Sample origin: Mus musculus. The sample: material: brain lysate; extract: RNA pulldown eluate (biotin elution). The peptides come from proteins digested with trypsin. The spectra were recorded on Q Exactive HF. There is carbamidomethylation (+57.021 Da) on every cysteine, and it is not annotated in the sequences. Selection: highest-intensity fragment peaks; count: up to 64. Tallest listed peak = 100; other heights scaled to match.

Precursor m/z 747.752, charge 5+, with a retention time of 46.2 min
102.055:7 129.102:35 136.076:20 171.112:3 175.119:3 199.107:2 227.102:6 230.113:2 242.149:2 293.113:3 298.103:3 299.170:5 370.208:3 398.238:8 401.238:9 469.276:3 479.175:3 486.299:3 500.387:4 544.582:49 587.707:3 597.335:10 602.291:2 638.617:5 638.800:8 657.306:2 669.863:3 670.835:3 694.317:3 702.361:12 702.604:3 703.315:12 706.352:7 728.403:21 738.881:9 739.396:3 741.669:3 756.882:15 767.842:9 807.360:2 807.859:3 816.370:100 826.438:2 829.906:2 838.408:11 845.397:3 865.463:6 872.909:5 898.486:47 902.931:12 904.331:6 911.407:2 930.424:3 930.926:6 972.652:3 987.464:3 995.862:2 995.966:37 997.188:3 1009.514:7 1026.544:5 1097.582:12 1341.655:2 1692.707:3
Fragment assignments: [(102.055, "imm. E"), (136.076, "imm. Y"), (171.112, "b2"), (175.119, "y1"), (199.107, "internal PE-CO"), (227.102, "internal PE"), (242.149, "internal LQ"), (293.113, "internal YE"), (370.208, "internal LQQ"), (479.175, "internal YEAD"), (544.582, "y14^3+"), (602.291, "b16^3+"), (638.800, "y11^2+"), (670.835, "b12^2+"), (694.317, "y12-H2O^2+"), (703.315, "y12^2+"), (706.352, "b13^2+"), (728.403, "y6"), (741.669, "y19^3+"), (756.882, "b14^2+"), (767.842, "y13^2+"), (807.360, "y14-H2O^2+"), (807.859, "y14-NH3^2+"), (816.370, "y14^2+"), (838.408, "b15^2+"), (865.463, "y7"), (872.909, "y15^2+"), (902.931, "b16^2+"), (930.424, "y16^2+"), (930.926, "y16^2+ 13C"), (995.966, "b18^2+")]
Peptide: AVKPESNDKEIEATYEADIPEEGCGHHPLQQSR, probability 0.90
Formula: C157H244N46O58S
Monoisotopic mass: 3733.7278 Da
Bond coverage: 15 of 32
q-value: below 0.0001
Species: Mus musculus
Order taken from the database: A1-V2, K3-E12, G23-H26, P28-S32